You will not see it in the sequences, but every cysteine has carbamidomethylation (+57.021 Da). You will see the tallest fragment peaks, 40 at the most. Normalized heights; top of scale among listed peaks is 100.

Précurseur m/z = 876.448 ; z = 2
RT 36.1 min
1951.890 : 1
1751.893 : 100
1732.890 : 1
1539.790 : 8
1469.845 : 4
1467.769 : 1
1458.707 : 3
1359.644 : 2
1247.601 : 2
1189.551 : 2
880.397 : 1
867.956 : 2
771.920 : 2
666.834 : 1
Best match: PDAPSHFQHTAGLVFK (prob. 0.90)
Elemental formula: C81H118N22O22
Backbone bonds with an ion: 5 of 15
Peptide ends: one end was not made by the enzyme
Stretches of unproven order: P1-D2, A3-Q8, H9-A11, G12-L13, F15-K16
What each peak is:
1539.790: y14+
880.397: b8+
1189.551: b11+ +HTA
1359.644: b13+ +GL
1458.707: b14+ +V
1751.893: parent+

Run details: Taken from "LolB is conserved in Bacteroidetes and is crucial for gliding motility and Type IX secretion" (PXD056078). Sample species: Flavobacterium johnsoniae. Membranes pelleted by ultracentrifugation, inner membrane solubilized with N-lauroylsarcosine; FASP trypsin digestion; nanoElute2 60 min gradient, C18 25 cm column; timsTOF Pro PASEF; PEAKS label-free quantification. Digestion enzyme: trypsin. Instrument of acquisition: timsTOF Pro.